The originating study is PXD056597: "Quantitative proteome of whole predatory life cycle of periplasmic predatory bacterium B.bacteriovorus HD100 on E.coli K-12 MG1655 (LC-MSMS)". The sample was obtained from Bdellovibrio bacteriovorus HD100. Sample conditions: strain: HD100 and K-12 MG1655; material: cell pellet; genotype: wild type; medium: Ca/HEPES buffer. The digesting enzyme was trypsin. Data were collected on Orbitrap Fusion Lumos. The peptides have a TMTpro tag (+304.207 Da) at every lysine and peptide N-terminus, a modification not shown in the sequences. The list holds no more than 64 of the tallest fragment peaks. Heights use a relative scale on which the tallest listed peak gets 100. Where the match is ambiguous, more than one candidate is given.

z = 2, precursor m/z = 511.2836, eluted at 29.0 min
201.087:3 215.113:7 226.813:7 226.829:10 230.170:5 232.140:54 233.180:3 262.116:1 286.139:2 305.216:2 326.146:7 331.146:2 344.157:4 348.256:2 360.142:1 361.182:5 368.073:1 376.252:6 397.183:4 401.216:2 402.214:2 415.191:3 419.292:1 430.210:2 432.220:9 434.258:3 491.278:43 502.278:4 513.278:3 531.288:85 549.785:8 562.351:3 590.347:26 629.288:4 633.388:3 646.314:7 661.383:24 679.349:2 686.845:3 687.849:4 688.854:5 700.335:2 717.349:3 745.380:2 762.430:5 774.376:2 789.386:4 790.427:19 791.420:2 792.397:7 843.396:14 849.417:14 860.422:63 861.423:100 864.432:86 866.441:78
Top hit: ADVAEGR (confidence 0.99)
Intensity explained: 42%
Cleavages seen: 5 of 6
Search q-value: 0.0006
Protein: Tyrosine--tRNA ligase (tyrS, Q6MNQ2)
Residues: 280-286
Species: Bdellovibrio bacteriovorus
Explained peaks: 215.113: y2-NH3 | 232.140: y2 | 286.139: int. DVA | 305.216: intact tag | 344.157: y3-NH3 | 348.256: a1 | 361.182: y3 | 376.252: b1 | 415.191: y4-NH3 | 432.220: y4 | 491.278: b2 | 502.278: precursor-H2O^2+ | 513.278: y5-H2O | 531.288: y5 | 562.351: a3 | 590.347: b3 | 629.288: y6-NH3 | 633.388: a4 | 646.314: y6 | 661.383: b4 | 762.430: a5 | 790.427: b5